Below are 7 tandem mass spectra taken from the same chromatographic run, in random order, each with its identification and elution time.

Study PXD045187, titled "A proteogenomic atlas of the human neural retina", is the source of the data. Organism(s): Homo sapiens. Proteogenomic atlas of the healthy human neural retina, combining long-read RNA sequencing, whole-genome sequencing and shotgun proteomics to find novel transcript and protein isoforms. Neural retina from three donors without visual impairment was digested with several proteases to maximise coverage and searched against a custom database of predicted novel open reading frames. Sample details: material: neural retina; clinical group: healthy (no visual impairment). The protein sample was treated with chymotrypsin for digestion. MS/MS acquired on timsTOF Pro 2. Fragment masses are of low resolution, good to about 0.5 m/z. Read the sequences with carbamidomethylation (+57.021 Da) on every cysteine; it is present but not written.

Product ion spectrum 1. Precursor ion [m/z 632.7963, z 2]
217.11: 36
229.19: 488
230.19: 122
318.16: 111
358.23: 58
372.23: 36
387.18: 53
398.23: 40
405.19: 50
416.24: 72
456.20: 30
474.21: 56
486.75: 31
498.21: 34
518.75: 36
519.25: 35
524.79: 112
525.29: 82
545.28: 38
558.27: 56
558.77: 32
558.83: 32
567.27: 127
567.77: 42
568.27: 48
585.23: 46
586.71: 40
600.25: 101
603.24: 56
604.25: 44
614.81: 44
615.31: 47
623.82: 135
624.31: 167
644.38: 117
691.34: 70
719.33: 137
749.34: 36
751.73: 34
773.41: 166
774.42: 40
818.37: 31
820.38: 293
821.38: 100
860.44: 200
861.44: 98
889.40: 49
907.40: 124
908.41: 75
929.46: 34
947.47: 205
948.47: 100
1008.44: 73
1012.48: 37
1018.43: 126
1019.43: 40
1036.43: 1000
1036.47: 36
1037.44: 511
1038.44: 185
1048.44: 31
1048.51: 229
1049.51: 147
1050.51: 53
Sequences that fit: {"SETSSEKSAEPL": "99%"}
Assignments:
217.11: 36 = b(2)
229.19: 488 = y(2)
230.19: 122 = ?
318.16: 111 = b(3)
358.23: 58 = y(3)
372.23: 36 = ?
387.18: 53 = ?
398.23: 40 = ?
405.19: 50 = b(4)
416.24: 72 = ?
456.20: 30 = ?
474.21: 56 = ?
486.75: 31 = ?
498.21: 34 = y(5)-H2O
518.75: 36 = ?
519.25: 35 = ?
524.79: 112 = y(10)++
525.29: 82 = ?
545.28: 38 = ?
558.27: 56 = ?
558.77: 32 = ?
558.83: 32 = ?
567.27: 127 = b(11)++
567.77: 42 = ?
568.27: 48 = ?
585.23: 46 = ?
586.71: 40 = ?
600.25: 101 = ?
603.24: 56 = b(6)-H2O
604.25: 44 = ?
614.81: 44 = ?
615.31: 47 = ?
623.82: 135 = parent-H2O++
624.31: 167 = ?
644.38: 117 = y(6)
691.34: 70 = ?
719.33: 137 = ?
749.34: 36 = b(7)
751.73: 34 = ?
773.41: 166 = y(7)
774.42: 40 = y(7) M+1
818.37: 31 = b(8)-H2O
820.38: 293 = ?
821.38: 100 = ?
860.44: 200 = y(8)
861.44: 98 = y(8) M+1
889.40: 49 = b(9)-H2O
907.40: 124 = b(9)
908.41: 75 = b(9) M+1
929.46: 34 = y(9)-H2O
947.47: 205 = y(9)
948.47: 100 = y(9) M+1
1008.44: 73 = a(10)
1012.48: 37 = ?
1018.43: 126 = b(10)-H2O
1019.43: 40 = ?
1036.43: 1000 = b(10)
1036.47: 36 = ?
1037.44: 511 = ?
1038.44: 185 = ?
1048.44: 31 = ?
1048.51: 229 = y(10)
1049.51: 147 = y(10) M+1
1050.51: 53 = ?
RT: 12.4 min

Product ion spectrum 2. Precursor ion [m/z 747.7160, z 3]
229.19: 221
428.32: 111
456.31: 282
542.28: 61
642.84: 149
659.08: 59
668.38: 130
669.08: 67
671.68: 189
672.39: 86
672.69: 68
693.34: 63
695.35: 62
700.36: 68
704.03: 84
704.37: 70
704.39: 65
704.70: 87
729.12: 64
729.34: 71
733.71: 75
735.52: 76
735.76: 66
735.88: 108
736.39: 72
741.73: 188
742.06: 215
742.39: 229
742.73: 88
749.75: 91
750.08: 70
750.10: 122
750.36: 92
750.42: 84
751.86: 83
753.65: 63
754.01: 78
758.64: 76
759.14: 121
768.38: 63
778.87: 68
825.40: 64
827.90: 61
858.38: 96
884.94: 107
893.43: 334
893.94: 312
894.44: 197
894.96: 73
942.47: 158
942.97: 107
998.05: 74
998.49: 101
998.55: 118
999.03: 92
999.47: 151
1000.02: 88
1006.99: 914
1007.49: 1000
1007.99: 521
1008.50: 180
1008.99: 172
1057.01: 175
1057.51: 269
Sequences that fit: {"KDLVPDNSKTADNATKNAEPL": "98%"}
Assignments:
229.19: 221 = y(2)
428.32: 111 = a(4)
456.31: 282 = b(4)
542.28: 61 = ?
642.84: 149 = b(12)++
659.08: 59 = ?
668.38: 130 = b(6)
669.08: 67 = ?
671.68: 189 = ?
672.39: 86 = ?
672.69: 68 = ?
693.34: 63 = ?
695.35: 62 = ?
700.36: 68 = ?
704.03: 84 = ?
704.37: 70 = ?
704.39: 65 = ?
704.70: 87 = ?
729.12: 64 = ?
729.34: 71 = ?
733.71: 75 = ?
735.52: 76 = b(14)++
735.76: 66 = ?
735.88: 108 = ?
736.39: 72 = ?
741.73: 188 = ?
742.06: 215 = parent-H2O+++
742.39: 229 = ?
742.73: 88 = ?
749.75: 91 = ?
750.08: 70 = ?
750.10: 122 = ?
750.36: 92 = ?
750.42: 84 = ?
751.86: 83 = ?
753.65: 63 = ?
754.01: 78 = ?
758.64: 76 = ?
759.14: 121 = ?
768.38: 63 = ?
778.87: 68 = ?
825.40: 64 = y(8)-H2O
827.90: 61 = ?
858.38: 96 = ?
884.94: 107 = ?
893.43: 334 = y(17)++
893.94: 312 = ?
894.44: 197 = ?
894.96: 73 = ?
942.47: 158 = b(18)++
942.97: 107 = ?
998.05: 74 = b(19)-H2O++
998.49: 101 = ?
998.55: 118 = ?
999.03: 92 = ?
999.47: 151 = y(19)++
1000.02: 88 = ?
1006.99: 914 = ?
1007.49: 1000 = b(19)++
1007.99: 521 = ?
1008.50: 180 = ?
1008.99: 172 = ?
1057.01: 175 = ?
1057.51: 269 = y(20)++
RT: 16.8 min

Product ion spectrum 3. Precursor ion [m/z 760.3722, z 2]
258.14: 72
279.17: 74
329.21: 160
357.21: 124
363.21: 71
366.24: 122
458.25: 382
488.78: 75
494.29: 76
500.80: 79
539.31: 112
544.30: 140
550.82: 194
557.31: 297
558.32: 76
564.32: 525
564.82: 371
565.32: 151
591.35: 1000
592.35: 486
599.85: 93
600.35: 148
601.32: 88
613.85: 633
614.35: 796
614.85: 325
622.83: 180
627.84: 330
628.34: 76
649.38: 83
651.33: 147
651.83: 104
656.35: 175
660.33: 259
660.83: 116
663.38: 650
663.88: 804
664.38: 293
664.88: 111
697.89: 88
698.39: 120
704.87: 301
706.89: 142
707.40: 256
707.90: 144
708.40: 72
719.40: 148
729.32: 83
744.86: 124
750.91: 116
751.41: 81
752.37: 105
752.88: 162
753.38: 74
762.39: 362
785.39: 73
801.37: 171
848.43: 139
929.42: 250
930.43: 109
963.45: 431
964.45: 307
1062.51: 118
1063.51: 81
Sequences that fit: {"SLQEVDEQPQHPL": "99%"}
Assignments:
258.14: 72 = ?
279.17: 74 = ?
329.21: 160 = b(3)
357.21: 124 = ?
363.21: 71 = ?
366.24: 122 = y(3)
458.25: 382 = b(4)
488.78: 75 = ?
494.29: 76 = y(4)
500.80: 79 = ?
539.31: 112 = b(5)-H2O
544.30: 140 = ?
550.82: 194 = ?
557.31: 297 = b(5)
558.32: 76 = b(5) M+1
564.32: 525 = ?
564.82: 371 = ?
565.32: 151 = ?
591.35: 1000 = y(5)
592.35: 486 = y(5) M+1
599.85: 93 = ?
600.35: 148 = ?
601.32: 88 = ?
613.85: 633 = ?
614.35: 796 = ?
614.85: 325 = ?
622.83: 180 = ?
627.84: 330 = ?
628.34: 76 = ?
649.38: 83 = ?
651.33: 147 = ?
651.83: 104 = ?
656.35: 175 = ?
660.33: 259 = y(11)++
660.83: 116 = ?
663.38: 650 = ?
663.88: 804 = ?
664.38: 293 = ?
664.88: 111 = ?
697.89: 88 = ?
698.39: 120 = ?
704.87: 301 = ?
706.89: 142 = ?
707.40: 256 = ?
707.90: 144 = ?
708.40: 72 = ?
719.40: 148 = y(6)
729.32: 83 = ?
744.86: 124 = ?
750.91: 116 = ?
751.41: 81 = parent-H2O++
752.37: 105 = ?
752.88: 162 = ?
753.38: 74 = ?
762.39: 362 = ?
785.39: 73 = ?
801.37: 171 = b(7)
848.43: 139 = y(7)
929.42: 250 = b(8)
930.43: 109 = b(8) M+1
963.45: 431 = y(8)
964.45: 307 = y(8) M+1
1062.51: 118 = y(9)
1063.51: 81 = y(9) M+1
RT: 20.2 min

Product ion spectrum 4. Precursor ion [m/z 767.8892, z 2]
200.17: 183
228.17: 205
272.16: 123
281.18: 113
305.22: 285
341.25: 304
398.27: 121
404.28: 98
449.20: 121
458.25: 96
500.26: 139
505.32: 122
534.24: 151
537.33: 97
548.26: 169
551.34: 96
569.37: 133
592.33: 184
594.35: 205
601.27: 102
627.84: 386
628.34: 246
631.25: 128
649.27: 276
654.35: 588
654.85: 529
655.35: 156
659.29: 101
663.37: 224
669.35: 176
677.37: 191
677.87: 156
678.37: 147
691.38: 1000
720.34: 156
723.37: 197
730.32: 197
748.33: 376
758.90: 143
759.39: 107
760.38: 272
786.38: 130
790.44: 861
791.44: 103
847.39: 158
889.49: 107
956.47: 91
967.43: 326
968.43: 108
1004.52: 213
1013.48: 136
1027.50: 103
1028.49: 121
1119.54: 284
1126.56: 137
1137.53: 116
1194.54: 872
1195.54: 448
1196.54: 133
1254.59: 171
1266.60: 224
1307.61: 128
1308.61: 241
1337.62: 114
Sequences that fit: {"NIIGGLDEEGKGAVY": "99%"}
Assignments:
200.17: 183 = a(2)
228.17: 205 = b(2)
272.16: 123 = ?
281.18: 113 = y(2)
305.22: 285 = ?
341.25: 304 = b(3)
398.27: 121 = b(4)
404.28: 98 = ?
449.20: 121 = ?
458.25: 96 = ?
500.26: 139 = ?
505.32: 122 = ?
534.24: 151 = ?
537.33: 97 = y(5)
548.26: 169 = ?
551.34: 96 = b(6)-NH3
569.37: 133 = y(11)++
592.33: 184 = b(12)++
594.35: 205 = y(6)
601.27: 102 = ?
627.84: 386 = b(13)++
628.34: 246 = ?
631.25: 128 = ?
649.27: 276 = ?
654.35: 588 = y(13)++
654.85: 529 = ?
655.35: 156 = ?
659.29: 101 = ?
663.37: 224 = ?
669.35: 176 = ?
677.37: 191 = b(14)++
677.87: 156 = ?
678.37: 147 = ?
691.38: 1000 = ?
720.34: 156 = ?
723.37: 197 = y(7)
730.32: 197 = ?
748.33: 376 = ?
758.90: 143 = parent-H2O++
759.39: 107 = ?
760.38: 272 = ?
786.38: 130 = ?
790.44: 861 = ?
791.44: 103 = ?
847.39: 158 = ?
889.49: 107 = ?
956.47: 91 = ?
967.43: 326 = y(9)
968.43: 108 = y(9) M+1
1004.52: 213 = ?
1013.48: 136 = ?
1027.50: 103 = ?
1028.49: 121 = ?
1119.54: 284 = y(11)-H2O
1126.56: 137 = b(11)
1137.53: 116 = y(11)
1194.54: 872 = y(12)
1195.54: 448 = y(12) M+1
1196.54: 133 = ?
1254.59: 171 = b(13)
1266.60: 224 = ?
1307.61: 128 = y(13)
1308.61: 241 = ?
1337.62: 114 = ?
RT: 28.2 min

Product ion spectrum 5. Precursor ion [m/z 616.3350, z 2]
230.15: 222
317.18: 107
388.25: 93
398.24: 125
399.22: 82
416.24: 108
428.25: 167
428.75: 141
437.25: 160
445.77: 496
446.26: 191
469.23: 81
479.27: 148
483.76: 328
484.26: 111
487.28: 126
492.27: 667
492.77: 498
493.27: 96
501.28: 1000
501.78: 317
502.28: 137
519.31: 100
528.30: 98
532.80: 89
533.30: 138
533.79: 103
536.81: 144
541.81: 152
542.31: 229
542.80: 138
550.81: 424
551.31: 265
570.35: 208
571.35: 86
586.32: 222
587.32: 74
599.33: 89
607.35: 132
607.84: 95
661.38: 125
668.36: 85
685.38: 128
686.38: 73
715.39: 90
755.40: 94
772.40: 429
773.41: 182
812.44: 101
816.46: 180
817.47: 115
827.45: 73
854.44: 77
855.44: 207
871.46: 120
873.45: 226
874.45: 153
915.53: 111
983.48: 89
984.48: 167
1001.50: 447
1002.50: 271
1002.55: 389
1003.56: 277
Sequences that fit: {"TQSVKNNTQVL": "99%"}
Assignments:
230.15: 222 = b(2)
317.18: 107 = b(3)
388.25: 93 = a(4)
398.24: 125 = b(4)-H2O
399.22: 82 = ?
416.24: 108 = b(4)
428.25: 167 = ?
428.75: 141 = ?
437.25: 160 = ?
445.77: 496 = ?
446.26: 191 = ?
469.23: 81 = ?
479.27: 148 = ?
483.76: 328 = ?
484.26: 111 = ?
487.28: 126 = ?
492.27: 667 = ?
492.77: 498 = ?
493.27: 96 = ?
501.28: 1000 = b(9)++
501.78: 317 = y(9)++
502.28: 137 = ?
519.31: 100 = ?
528.30: 98 = ?
532.80: 89 = ?
533.30: 138 = ?
533.79: 103 = ?
536.81: 144 = ?
541.81: 152 = ?
542.31: 229 = ?
542.80: 138 = ?
550.81: 424 = b(10)++
551.31: 265 = ?
570.35: 208 = ?
571.35: 86 = ?
586.32: 222 = ?
587.32: 74 = ?
599.33: 89 = ?
607.35: 132 = parent-H2O++
607.84: 95 = ?
661.38: 125 = ?
668.36: 85 = ?
685.38: 128 = ?
686.38: 73 = ?
715.39: 90 = ?
755.40: 94 = b(7)-NH3
772.40: 429 = b(7)
773.41: 182 = b(7) M+1
812.44: 101 = ?
816.46: 180 = y(7)
817.47: 115 = y(7) M+1
827.45: 73 = ?
854.44: 77 = ?
855.44: 207 = b(8)-H2O
871.46: 120 = ?
873.45: 226 = b(8)
874.45: 153 = b(8) M+1
915.53: 111 = y(8)
983.48: 89 = b(9)-H2O
984.48: 167 = b(9)-NH3
1001.50: 447 = b(9)
1002.50: 271 = ?
1002.55: 389 = y(9)
1003.56: 277 = y(9) M+1
RT: 14.4 min

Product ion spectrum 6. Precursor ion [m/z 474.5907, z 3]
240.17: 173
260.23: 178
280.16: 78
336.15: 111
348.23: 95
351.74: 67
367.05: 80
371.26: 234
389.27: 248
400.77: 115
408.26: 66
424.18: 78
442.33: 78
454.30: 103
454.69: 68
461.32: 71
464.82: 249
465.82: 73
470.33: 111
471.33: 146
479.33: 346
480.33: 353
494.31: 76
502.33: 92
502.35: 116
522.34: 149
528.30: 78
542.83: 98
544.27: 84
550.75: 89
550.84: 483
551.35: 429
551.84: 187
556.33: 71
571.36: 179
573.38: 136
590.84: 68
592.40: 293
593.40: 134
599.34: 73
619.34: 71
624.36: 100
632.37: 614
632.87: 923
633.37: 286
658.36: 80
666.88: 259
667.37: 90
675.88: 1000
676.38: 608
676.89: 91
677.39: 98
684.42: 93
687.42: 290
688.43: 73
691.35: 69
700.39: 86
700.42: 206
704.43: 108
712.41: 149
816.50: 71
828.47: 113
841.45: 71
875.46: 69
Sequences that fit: {"ASYGDLKNAIEKL": "99%"}
Assignments:
240.17: 173 = ?
260.23: 178 = y(2)
280.16: 78 = ?
336.15: 111 = ?
348.23: 95 = ?
351.74: 67 = ?
367.05: 80 = ?
371.26: 234 = y(3)-H2O
389.27: 248 = y(3)
400.77: 115 = ?
408.26: 66 = y(7)++
424.18: 78 = ?
442.33: 78 = ?
454.30: 103 = ?
454.69: 68 = ?
461.32: 71 = ?
464.82: 249 = y(8)++
465.82: 73 = ?
470.33: 111 = ?
471.33: 146 = ?
479.33: 346 = ?
480.33: 353 = ?
494.31: 76 = b(5)
502.33: 92 = ?
502.35: 116 = y(4)
522.34: 149 = y(9)++
528.30: 78 = ?
542.83: 98 = ?
544.27: 84 = ?
550.75: 89 = ?
550.84: 483 = y(10)++
551.35: 429 = ?
551.84: 187 = ?
556.33: 71 = y(5)-NH3
571.36: 179 = ?
573.38: 136 = y(5)
590.84: 68 = ?
592.40: 293 = ?
593.40: 134 = ?
599.34: 73 = ?
619.34: 71 = ?
624.36: 100 = ?
632.37: 614 = y(11)++
632.87: 923 = ?
633.37: 286 = ?
658.36: 80 = ?
666.88: 259 = ?
667.37: 90 = ?
675.88: 1000 = y(12)++
676.38: 608 = ?
676.89: 91 = ?
677.39: 98 = ?
684.42: 93 = ?
687.42: 290 = y(6)
688.43: 73 = y(6) M+1
691.35: 69 = ?
700.39: 86 = ?
700.42: 206 = ?
704.43: 108 = ?
712.41: 149 = ?
816.50: 71 = ?
828.47: 113 = ?
841.45: 71 = ?
875.46: 69 = ?
RT: 29.7 min

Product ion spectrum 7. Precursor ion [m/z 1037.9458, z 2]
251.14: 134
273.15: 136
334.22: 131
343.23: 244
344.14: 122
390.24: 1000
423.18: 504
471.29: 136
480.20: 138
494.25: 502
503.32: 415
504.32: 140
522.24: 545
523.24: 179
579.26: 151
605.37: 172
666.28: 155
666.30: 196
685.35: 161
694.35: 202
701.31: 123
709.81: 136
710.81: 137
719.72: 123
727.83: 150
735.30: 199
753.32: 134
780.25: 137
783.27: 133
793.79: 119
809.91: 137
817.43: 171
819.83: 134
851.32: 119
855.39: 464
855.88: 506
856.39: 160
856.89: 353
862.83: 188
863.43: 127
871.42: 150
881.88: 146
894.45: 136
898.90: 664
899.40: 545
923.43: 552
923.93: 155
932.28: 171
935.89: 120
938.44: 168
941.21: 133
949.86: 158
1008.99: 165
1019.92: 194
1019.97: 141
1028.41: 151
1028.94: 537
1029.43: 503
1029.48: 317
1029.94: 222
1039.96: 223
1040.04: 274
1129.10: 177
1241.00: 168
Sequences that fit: {"DYSGVGSSDGNSEESTLGKW": "99%"}
Assignments:
251.14: 134 = a(2)
273.15: 136 = ?
334.22: 131 = ?
343.23: 244 = ?
344.14: 122 = ?
390.24: 1000 = y(3)
423.18: 504 = b(4)
471.29: 136 = ?
480.20: 138 = ?
494.25: 502 = a(5)
503.32: 415 = y(4)
504.32: 140 = ?
522.24: 545 = b(5)
523.24: 179 = b(5) M+1
579.26: 151 = b(6)
605.37: 172 = ?
666.28: 155 = ?
666.30: 196 = b(7)
685.35: 161 = ?
694.35: 202 = ?
701.31: 123 = ?
709.81: 136 = ?
710.81: 137 = ?
719.72: 123 = ?
727.83: 150 = ?
735.30: 199 = b(8)-H2O
753.32: 134 = b(8)
780.25: 137 = ?
783.27: 133 = ?
793.79: 119 = ?
809.91: 137 = ?
817.43: 171 = ?
819.83: 134 = ?
851.32: 119 = ?
855.39: 464 = ?
855.88: 506 = y(17)++
856.39: 160 = ?
856.89: 353 = ?
862.83: 188 = ?
863.43: 127 = ?
871.42: 150 = ?
881.88: 146 = ?
894.45: 136 = ?
898.90: 664 = y(18)++
899.40: 545 = ?
923.43: 552 = ?
923.93: 155 = ?
932.28: 171 = ?
935.89: 120 = ?
938.44: 168 = ?
941.21: 133 = ?
949.86: 158 = ?
1008.99: 165 = ?
1019.92: 194 = ?
1019.97: 141 = ?
1028.41: 151 = ?
1028.94: 537 = parent-H2O++
1029.43: 503 = ?
1029.48: 317 = ?
1029.94: 222 = ?
1039.96: 223 = ?
1040.04: 274 = ?
1129.10: 177 = ?
1241.00: 168 = ?
RT: 27.4 min